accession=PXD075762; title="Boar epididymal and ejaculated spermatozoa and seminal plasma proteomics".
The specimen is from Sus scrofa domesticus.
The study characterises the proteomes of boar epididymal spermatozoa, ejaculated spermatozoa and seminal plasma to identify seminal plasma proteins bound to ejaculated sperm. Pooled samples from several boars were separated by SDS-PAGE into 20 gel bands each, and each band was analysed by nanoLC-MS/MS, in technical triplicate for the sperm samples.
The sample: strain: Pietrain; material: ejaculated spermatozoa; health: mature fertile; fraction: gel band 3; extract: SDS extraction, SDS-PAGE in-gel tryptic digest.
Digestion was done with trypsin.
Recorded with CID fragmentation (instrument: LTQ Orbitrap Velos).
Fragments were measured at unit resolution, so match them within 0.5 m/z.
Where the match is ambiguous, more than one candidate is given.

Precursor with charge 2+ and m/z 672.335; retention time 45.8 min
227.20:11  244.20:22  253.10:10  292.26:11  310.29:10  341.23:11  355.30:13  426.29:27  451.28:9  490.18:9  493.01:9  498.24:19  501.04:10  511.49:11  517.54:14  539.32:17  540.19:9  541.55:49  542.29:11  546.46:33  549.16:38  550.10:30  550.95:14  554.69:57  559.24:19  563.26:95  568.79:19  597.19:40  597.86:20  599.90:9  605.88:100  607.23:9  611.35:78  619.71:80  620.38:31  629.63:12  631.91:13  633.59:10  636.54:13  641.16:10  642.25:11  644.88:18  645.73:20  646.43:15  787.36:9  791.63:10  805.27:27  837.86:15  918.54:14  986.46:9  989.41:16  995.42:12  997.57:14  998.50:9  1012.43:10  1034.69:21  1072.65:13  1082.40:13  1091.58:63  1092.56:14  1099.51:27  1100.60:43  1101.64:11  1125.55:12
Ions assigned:
* 1091.58 = b(10)
* 546.46 = b(10)^2
* 805.27 = y(7)
* 1099.51 = y(10)-H2O
* 426.29 = b(4)
* 1034.69 = b(9)
* 559.24 = y(10)^2
* 539.32 = b(5)
* 989.41 = y(9)
* 1092.56 = b(10) iso1
* 918.54 = y(8)
* 355.30 = b(3)
* 511.49 = a(5)
* 227.20 = b(2)
* 791.63 = b(7)
* 253.10 = y(2)
* 310.29 = y(3)
* 787.36 = y(7)-H2O
Sequence: LIQAIDHNEGFS [high]
Formula: C59H90N16O20
Share of listed intensity explained: 25%
Bond coverage: 7 of 11
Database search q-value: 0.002
From protein: Probable E3 ubiquitin-protein ligase HERC4 (HERC4, A0A4X1TRM7)
Residues: 1074-1085
Neutral mass: 1342.655 Da
Specificity: one end was not made by the enzyme
Stretches of unproven order: D6-H7, N8-E9, F11-S12